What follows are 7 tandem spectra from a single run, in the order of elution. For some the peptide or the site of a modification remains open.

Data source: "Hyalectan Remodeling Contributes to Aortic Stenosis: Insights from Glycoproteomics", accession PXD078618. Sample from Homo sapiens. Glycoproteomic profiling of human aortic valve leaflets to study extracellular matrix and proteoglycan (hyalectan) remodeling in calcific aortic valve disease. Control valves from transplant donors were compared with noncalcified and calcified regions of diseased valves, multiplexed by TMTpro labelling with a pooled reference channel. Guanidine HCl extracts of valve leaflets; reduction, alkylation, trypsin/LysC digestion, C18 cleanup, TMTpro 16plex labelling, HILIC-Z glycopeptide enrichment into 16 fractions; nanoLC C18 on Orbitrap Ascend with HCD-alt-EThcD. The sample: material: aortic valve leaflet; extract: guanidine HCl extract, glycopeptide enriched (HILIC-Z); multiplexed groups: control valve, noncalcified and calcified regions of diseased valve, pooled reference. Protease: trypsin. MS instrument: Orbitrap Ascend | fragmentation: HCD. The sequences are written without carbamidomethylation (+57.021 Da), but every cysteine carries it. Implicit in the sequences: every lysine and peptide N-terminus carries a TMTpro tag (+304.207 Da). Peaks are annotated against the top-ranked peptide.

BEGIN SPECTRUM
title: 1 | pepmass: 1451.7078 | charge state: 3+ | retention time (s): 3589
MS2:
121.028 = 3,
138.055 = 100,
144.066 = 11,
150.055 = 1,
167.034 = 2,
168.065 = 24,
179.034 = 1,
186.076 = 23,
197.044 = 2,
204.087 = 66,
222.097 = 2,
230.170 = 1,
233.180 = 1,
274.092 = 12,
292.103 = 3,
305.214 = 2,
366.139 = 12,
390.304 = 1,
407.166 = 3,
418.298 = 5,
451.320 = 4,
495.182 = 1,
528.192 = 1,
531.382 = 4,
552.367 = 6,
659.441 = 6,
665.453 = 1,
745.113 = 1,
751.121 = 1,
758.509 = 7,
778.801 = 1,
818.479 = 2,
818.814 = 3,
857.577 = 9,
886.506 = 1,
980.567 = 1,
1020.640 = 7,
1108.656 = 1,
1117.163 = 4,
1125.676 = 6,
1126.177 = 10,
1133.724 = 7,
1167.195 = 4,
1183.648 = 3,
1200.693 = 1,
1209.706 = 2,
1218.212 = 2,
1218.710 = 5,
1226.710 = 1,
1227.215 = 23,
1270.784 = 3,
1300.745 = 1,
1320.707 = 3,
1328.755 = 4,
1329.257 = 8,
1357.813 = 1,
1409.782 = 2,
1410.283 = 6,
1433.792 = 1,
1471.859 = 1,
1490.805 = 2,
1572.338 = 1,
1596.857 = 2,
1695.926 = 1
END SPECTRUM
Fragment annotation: 451.32 (y1), 552.37 (y2), 665.45 (y3), 980.57 (y6), 418.30 (b1), 531.38 (b2), 659.44 (b3), 758.51 (b4), 857.58 (b5), 1020.64 (b6), 1133.72 (b7), 1270.78 (b8), 1357.81 (b9), 1471.86 (b10), 390.30 (a1), 138.06 (HexNAc fragment), 144.07 (HexNAc fragment), 168.07 (HexNAc-2H2O), 186.08 (HexNAc-H2O), 204.09 (HexNAc), 366.14 (HexHexNAc), 528.19 (Hex2HexNAc), 818.48 (Y1+++), 1125.68 (Y0++), 1227.22 (Y1++), 1328.76 (Y2++), 1409.78 (Y3++), 1490.81 (Y4++), 305.21 (whole tag), 818.81 (Y1+++ isotope), 1126.18 (Y0++ isotope), 1329.26 (Y2++ isotope), 1410.28 (Y3++ isotope)
Matches:
1. LLQVVYLHSNNITK, glycosylated (about 2102 Da of glycan, composition uncertain), taking the precursor as the M+1 isotope peak: 90%
Measured neutral mass: 4352.102 Da

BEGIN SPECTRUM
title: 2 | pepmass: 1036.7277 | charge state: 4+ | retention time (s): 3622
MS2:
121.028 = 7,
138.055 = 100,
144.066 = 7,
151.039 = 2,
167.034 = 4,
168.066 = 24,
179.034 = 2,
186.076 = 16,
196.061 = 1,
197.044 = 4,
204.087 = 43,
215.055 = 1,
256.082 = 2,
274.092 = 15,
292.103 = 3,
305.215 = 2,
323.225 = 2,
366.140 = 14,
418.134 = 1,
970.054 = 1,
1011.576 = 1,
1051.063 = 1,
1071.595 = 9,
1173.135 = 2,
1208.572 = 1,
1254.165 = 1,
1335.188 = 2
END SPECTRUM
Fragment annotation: none
Matches: not identified
Measured neutral mass: 4142.882 Da

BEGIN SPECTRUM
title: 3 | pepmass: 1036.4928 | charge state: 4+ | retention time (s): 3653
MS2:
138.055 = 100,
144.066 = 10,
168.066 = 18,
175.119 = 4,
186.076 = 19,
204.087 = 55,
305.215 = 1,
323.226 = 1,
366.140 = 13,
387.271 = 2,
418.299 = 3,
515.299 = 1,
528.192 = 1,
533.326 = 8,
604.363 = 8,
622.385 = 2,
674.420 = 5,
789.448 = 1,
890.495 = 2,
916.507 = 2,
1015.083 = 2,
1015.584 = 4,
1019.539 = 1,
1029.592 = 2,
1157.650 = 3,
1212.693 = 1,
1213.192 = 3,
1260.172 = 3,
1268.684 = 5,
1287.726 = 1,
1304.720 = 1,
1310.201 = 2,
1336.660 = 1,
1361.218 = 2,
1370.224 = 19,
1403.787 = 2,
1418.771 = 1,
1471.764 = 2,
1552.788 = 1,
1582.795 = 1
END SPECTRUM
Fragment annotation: 175.12 (y1), 387.27 (y3), 674.42 (y6), 789.45 (y7), 890.50 (y8), 1019.54 (y9), 418.30 (b1), 533.33 (b2), 604.36 (b3), 916.51 (b6), 1029.59 (b7), 1157.65 (b8), 1304.72 (b9), 1403.79 (b10), 138.06 (HexNAc fragment), 144.07 (HexNAc fragment), 168.07 (HexNAc-2H2O), 186.08 (HexNAc-H2O), 204.09 (HexNAc), 366.14 (HexHexNAc), 528.19 (Hex2HexNAc), 1268.68 (Y0++), 1370.22 (Y1++), 1471.76 (Y2++), 1552.79 (Y3++), 305.22 (whole tag)
Matches:
1. LDAPTNLQFVNETDSTVLVR plus an N-glycan near 1607 Da; its composition is open: 90%
Measured neutral mass: 4141.942 Da

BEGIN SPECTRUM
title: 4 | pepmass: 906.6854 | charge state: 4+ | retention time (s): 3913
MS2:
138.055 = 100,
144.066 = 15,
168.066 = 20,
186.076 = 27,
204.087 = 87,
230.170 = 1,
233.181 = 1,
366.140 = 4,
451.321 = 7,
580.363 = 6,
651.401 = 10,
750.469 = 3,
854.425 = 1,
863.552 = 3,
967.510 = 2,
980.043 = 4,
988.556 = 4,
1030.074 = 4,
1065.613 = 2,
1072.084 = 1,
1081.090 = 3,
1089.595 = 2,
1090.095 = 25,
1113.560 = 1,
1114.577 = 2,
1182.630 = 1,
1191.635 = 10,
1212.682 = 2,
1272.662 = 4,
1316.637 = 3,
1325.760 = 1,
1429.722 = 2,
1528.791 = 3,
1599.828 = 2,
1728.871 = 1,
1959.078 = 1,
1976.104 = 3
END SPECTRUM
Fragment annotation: 451.32 (y1), 580.36 (y2), 651.40 (y3), 750.47 (y4), 863.55 (y5), 1065.61 (y7), 1212.68 (y8), 1325.76 (y9), 1113.56 (b7), 138.06 (HexNAc fragment), 144.07 (HexNAc fragment), 168.07 (HexNAc-2H2O), 186.08 (HexNAc-H2O), 204.09 (HexNAc), 366.14 (HexHexNAc), 988.56 (Y0++), 1090.10 (Y1++), 1191.64 (Y2++), 1272.66 (Y3++), 1976.10 (Y0)
Matches:
1. NMTLFSDLVAEK, glycosylated (about 1648 Da of glycan, composition uncertain): 90%
Measured neutral mass: 3622.712 Da

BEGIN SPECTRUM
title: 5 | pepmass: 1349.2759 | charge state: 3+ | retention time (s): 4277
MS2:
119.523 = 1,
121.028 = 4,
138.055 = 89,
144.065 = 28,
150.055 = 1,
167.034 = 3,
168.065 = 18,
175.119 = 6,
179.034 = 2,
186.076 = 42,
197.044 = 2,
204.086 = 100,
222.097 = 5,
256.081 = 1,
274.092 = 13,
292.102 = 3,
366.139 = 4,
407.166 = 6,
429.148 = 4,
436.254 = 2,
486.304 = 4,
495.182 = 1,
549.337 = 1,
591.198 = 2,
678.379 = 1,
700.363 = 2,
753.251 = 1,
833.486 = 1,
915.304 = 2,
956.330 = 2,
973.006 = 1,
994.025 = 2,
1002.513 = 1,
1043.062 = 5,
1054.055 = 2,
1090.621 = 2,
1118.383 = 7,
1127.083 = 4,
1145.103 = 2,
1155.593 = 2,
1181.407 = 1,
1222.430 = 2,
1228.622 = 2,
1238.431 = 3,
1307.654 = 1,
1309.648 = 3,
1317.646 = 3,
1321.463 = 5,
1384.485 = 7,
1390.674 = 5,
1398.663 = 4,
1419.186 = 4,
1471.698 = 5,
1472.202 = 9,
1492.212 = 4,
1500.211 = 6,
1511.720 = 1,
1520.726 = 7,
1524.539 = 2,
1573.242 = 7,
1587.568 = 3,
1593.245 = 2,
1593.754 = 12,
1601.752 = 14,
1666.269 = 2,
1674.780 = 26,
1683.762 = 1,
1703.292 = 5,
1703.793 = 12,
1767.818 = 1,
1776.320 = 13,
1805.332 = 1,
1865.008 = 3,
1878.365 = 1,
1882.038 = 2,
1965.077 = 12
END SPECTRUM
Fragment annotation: 175.12 (y1), 486.30 (y4), 833.49 (y7), 1090.62 (y10), 436.25 (b1), 549.34 (b2), 678.38 (b3), 138.06 (HexNAc fragment), 144.07 (HexNAc fragment), 168.07 (HexNAc-2H2O), 186.08 (HexNAc-H2O), 204.09 (HexNAc), 274.09 (NeuAc-H2O), 292.10 (NeuAc), 366.14 (HexHexNAc), 1043.06 (Y1++), 1882.04 (Y0)
Matches:
1. MIEN[Glycan:HexNAc3Hex6NeuAc2]GSLSFLPTLR: 90%
PTMs: an N-glycan of composition HexNAc3Hex6NeuAc2 on N4 | Chemical formula: C160[13C]7H274N24[15N]2O85S | Mass error: +6.1 ppm | Matched intensity: 57% | Measured neutral mass: 4044.806 Da | Order not shown by the fragments: G5-L7, S8-L10, P11-L13

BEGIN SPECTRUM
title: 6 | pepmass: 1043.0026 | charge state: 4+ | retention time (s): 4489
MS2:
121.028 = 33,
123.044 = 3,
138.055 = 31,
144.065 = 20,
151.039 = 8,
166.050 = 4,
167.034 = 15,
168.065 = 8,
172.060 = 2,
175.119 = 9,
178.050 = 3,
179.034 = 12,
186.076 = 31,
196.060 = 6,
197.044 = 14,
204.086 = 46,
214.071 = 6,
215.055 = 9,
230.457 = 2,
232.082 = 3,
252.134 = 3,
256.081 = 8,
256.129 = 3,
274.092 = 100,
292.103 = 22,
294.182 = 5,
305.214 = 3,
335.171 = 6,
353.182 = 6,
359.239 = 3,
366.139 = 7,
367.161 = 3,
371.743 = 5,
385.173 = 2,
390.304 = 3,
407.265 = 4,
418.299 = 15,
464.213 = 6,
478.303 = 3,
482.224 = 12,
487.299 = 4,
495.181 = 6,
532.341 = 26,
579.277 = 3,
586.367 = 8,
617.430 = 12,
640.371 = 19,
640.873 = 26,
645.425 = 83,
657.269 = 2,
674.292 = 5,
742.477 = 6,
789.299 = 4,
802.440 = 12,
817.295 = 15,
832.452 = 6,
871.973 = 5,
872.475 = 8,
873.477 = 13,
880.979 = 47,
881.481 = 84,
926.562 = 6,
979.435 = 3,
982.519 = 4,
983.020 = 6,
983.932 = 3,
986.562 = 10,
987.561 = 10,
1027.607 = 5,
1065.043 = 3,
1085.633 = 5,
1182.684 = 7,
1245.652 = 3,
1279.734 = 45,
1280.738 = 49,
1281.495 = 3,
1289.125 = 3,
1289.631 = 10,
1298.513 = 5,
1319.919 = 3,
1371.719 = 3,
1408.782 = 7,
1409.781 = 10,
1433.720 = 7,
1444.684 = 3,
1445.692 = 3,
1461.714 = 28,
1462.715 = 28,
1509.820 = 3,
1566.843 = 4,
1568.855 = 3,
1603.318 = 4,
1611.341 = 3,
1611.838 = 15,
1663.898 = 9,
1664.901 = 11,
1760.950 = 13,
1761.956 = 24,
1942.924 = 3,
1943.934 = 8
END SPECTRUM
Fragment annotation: 175.12 (y1), 359.24 (y3), 487.30 (y4), 586.37 (y5), 802.44 (y7), 873.48 (y8), 986.56 (y9), 1085.63 (y10), 1182.68 (y11), 1279.73 (y12), 640.37 (y12++), 1408.78 (y13), 1509.82 (y14), 1566.84 (y15), 1663.90 (y16), 832.45 (y16++), 1760.95 (y17), 880.98 (y17++), 1289.13 (y25++), 418.30 (b1), 532.34 (b2), 645.43 (b3), 742.48 (b4), 926.56 (b6), 1027.61 (b7), 1461.71 (b11), 1942.92 (b16), 871.97 (y17-H2O++), 1444.68 (b11-NH3), 390.30 (a1), 617.43 (a3), 1433.72 (a11), 138.06 (HexNAc fragment), 144.07 (HexNAc fragment), 168.07 (HexNAc-2H2O), 186.08 (HexNAc-H2O), 204.09 (HexNAc), 274.09 (NeuAc-H2O), 292.10 (NeuAc), 366.14 (HexHexNAc), 1611.34 (Y0++), 252.13 (internal PPG), 256.13 (internal PGT), 294.18 (internal PPV), 353.18 (internal PPGT), 385.17 (internal PGTE), 407.27 (internal PPVL), 478.30 (internal PPVLA), 482.22 (internal PPGTE), 579.28 (internal PPGTEP), 305.21 (whole tag), 640.87 (y12++ isotope), 872.48 (y17-H2O++ isotope), 881.48 (y17++ isotope), 987.56 (y9 isotope), 1280.74 (y12 isotope), 1409.78 (y13 isotope), 1445.69 (b11-NH3 isotope), 1462.72 (b11 isotope), 1664.90 (y16 isotope), 1761.96 (y17 isotope), 1943.93 (b16 isotope)
Matches:
1. INLPPSTGCGCPPGTEPPVLASEVQALR and O-linked sugar of composition HexNAc1Hex1NeuAc2 (+947.323 Da), position not fixed by the fragments: 90%
Measured neutral mass: 4167.981 Da

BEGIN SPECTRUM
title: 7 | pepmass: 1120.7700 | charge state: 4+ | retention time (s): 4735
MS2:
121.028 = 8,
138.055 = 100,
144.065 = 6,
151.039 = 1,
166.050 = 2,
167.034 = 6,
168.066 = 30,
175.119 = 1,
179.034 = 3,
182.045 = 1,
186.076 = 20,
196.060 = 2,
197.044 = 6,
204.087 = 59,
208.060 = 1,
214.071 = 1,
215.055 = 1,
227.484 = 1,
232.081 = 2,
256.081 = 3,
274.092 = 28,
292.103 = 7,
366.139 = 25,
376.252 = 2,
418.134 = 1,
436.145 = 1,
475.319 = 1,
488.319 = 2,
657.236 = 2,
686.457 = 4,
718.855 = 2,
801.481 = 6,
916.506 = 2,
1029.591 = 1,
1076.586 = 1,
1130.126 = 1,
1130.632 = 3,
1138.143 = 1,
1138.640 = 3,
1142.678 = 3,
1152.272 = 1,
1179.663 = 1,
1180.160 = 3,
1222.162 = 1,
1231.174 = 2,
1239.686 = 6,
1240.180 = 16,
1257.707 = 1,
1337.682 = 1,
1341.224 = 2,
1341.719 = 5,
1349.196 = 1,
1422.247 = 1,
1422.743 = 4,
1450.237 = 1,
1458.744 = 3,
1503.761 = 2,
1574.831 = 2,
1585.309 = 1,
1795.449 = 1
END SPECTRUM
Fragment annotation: 175.12 (y1), 488.32 (y4), 686.46 (y6), 801.48 (y7), 916.51 (y8), 1029.59 (y9), 1142.68 (y10), 376.25 (b1), 475.32 (b2), 1239.69 (y11-NH3), 138.06 (HexNAc fragment), 144.07 (HexNAc fragment), 168.07 (HexNAc-2H2O), 186.08 (HexNAc-H2O), 204.09 (HexNAc), 274.09 (NeuAc-H2O), 292.10 (NeuAc), 366.14 (HexHexNAc), 657.24 (HexHexNAcNeuAc), 1138.14 (Y0++), 1341.22 (Y2++), 1422.25 (Y3++), 1138.64 (Y0++ isotope), 1422.74 (Y3++ isotope)
Matches:
1. AVN[Glycan:HexNAc4Hex5NeuAc2]ITSENLIDDVVSLIR: 90%
PTMs: an N-glycan of composition HexNAc4Hex5NeuAc2 on N3 | Chemical formula: C177[13C]7H308N30[15N]2O94 | Mass error: +0.6 ppm | Matched intensity: 77% | Measured neutral mass: 4479.051 Da | Order not shown by the fragments: N3-N8, S15-I17